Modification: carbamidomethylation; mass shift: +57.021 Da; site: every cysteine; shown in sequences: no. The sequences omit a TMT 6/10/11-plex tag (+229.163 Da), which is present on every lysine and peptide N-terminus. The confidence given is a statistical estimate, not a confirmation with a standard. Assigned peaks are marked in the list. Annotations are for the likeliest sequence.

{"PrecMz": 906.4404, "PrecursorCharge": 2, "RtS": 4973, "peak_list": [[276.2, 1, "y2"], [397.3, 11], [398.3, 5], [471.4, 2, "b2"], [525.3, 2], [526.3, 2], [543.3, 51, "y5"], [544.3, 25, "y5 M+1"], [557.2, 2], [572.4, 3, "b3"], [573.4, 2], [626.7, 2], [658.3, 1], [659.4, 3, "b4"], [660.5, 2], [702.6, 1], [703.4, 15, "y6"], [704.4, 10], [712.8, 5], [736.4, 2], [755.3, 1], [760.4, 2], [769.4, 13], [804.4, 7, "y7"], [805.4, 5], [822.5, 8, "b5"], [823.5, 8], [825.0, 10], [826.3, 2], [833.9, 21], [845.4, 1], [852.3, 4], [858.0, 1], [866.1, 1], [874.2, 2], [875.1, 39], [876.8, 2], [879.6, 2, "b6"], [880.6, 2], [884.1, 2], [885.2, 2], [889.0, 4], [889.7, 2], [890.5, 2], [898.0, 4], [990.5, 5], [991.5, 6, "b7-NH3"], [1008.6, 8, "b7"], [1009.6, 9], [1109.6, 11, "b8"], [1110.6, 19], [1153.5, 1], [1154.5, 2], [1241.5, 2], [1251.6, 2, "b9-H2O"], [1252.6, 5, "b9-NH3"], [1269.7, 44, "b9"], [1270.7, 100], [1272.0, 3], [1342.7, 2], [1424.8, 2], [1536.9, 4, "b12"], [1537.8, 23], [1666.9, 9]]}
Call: QITSYGETCPGLEQ (confidence 0.99)
Modified residues: only the fixed ones
Chemical formula: C74[13C]4H123N18[15N]O28S
Precursor error: +2.9 ppm
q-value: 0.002
Species: Homo sapiens
Observed mass: 1810.866 Da
Termini: one end was not made by the enzyme
Stretches of unproven order: Q1-I2, P10-L12, E13-Q14

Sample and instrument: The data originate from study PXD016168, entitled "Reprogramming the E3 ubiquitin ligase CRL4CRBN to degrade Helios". The origin of the sample is Homo sapiens. Sample details: run type: fraction series; strain: Jurkat; material: cells; health: T-cell acute lymphoblastic leukemia cell line; time: 4 hours; tmt channels: vehicle (DMSO) x3, ALV1 1 µM, ALV2 1 µM; fraction: 24. The peptides result from digestion with trypsin. Peptides were fragmented with CID and the spectra were recorded on Orbitrap Fusion Lumos. Fragment m/z values are accurate only to about 0.5.